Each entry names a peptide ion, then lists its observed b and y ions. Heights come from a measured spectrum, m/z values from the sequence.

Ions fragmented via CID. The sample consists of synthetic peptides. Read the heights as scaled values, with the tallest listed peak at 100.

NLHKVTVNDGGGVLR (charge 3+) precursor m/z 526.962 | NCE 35
m/z: 558.336, y: 100, assignment: y6
m/z: 511.275, y: 74, assignment: b9++
m/z: 673.363, y: 63, assignment: y7
m/z: 501.314, y: 52, assignment: y5
m/z: 787.406, y: 45, assignment: y8
m/z: 444.293, y: 43, assignment: y4
m/z: 592.357, y: 31, assignment: b5
m/z: 792.473, y: 31, assignment: b7
m/z: 251.161, y: 28, assignment: y5++
m/z: 387.271, y: 26, assignment: y3
m/z: 396.740, y: 25, assignment: b7++
m/z: 732.918, y: 24, assignment: y14++
m/z: 394.206, y: 22, assignment: y8++
m/z: 453.761, y: 22, assignment: b8++
m/z: 493.288, y: 22, assignment: b4
m/z: 494.265, y: 18, assignment: y10++
m/z: 288.203, y: 17, assignment: y2
m/z: 693.404, y: 15, assignment: b6
m/z: 539.786, y: 12, assignment: b10++
m/z: 568.296, y: 10, assignment: b11++
m/z: 676.376, y: 10, assignment: y13++
m/z: 646.341, y: 9, assignment: b13++
m/z: 365.193, y: 8, assignment: b3
m/z: 443.741, y: 8, assignment: y9++
m/z: 702.883, y: 8, assignment: b14++
m/z: 347.206, y: 7, assignment: b6++
m/z: 175.119, y: 5, assignment: y1
m/z: 543.799, y: 5, assignment: y11++
m/z: 596.807, y: 4, assignment: b12++
m/z: 886.474, y: 4, assignment: y9
m/z: 906.516, y: 4, assignment: b8
m/z: 183.100, y: 3, assignment: b3++
m/z: 222.650, y: 3, assignment: y4++
m/z: 296.682, y: 3, assignment: b5++
m/z: 607.846, y: 3, assignment: y12++
m/z: 987.522, y: 3, assignment: y10
m/z: 228.134, y: 2, assignment: b2
m/z: 337.185, y: 2, assignment: y7++
m/z: 279.672, y: 1, assignment: y6++

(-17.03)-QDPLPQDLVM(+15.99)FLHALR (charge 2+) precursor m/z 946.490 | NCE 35
m/z: 833.461, y: 100, assignment: y14++
m/z: 728.392, y: 56, assignment: y12++
m/z: 890.425, y: 30, assignment: b8
m/z: 496.299, y: 22, assignment: y4
m/z: 534.256, y: 19, assignment: b5
m/z: 903.487, y: 19, assignment: y7
m/z: 679.866, y: 13, assignment: y11++
m/z: 615.837, y: 11, assignment: y10++
m/z: 609.383, y: 8, assignment: y5
m/z: 756.452, y: 8, assignment: y6
m/z: 777.341, y: 8, assignment: b7
m/z: 1002.555, y: 8, assignment: y8
m/z: 859.435, y: 7, assignment: b15++
m/z: 1115.639, y: 7, assignment: y9
m/z: 1455.778, y: 7, assignment: y12
m/z: 359.240, y: 5, assignment: y3
m/z: 1230.666, y: 5, assignment: y10
m/z: 501.781, y: 4, assignment: y8++
m/z: 558.323, y: 4, assignment: y9++
m/z: 802.893, y: 4, assignment: b14++
m/z: 989.494, y: 4, assignment: b9
m/z: 1533.741, y: 4, assignment: b13
m/z: 662.314, y: 3, assignment: b6
m/z: 784.935, y: 3, assignment: y13++
m/z: 890.974, y: 3, assignment: y15++
m/z: 288.203, y: 2, assignment: y2
m/z: 324.119, y: 2, assignment: b3
m/z: 437.203, y: 2, assignment: b4
m/z: 767.374, y: 2, assignment: b13++
m/z: 1283.598, y: 2, assignment: b11
m/z: 1358.725, y: 2, assignment: y11
m/z: 1136.529, y: 1, assignment: b10

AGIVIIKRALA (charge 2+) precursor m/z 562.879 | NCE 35
m/z: 784.540, y: 100, assignment: y7
m/z: 671.456, y: 98, assignment: y6
m/z: 442.308, y: 80, assignment: y8++
m/z: 518.355, y: 53, assignment: b10++
m/z: 341.218, y: 48, assignment: b4
m/z: 430.277, y: 45, assignment: y4
m/z: 527.361, y: 45, assignment: y10++
m/z: 454.302, y: 41, assignment: b5
m/z: 242.150, y: 37, assignment: b3
m/z: 426.295, y: 34, assignment: b8++
m/z: 695.481, y: 33, assignment: b7
m/z: 558.372, y: 28, assignment: y5
m/z: 883.609, y: 28, assignment: y8
m/z: 498.850, y: 18, assignment: y9++
m/z: 392.774, y: 17, assignment: y7++
m/z: 461.813, y: 11, assignment: b9++
m/z: 851.583, y: 7, assignment: b8
m/z: 567.386, y: 5, assignment: b6
m/z: 922.620, y: 5, assignment: b9
m/z: 336.232, y: 4, assignment: y6++
m/z: 274.176, y: 2, assignment: y3
m/z: 348.244, y: 2, assignment: b7++
m/z: 279.690, y: 1, assignment: y5++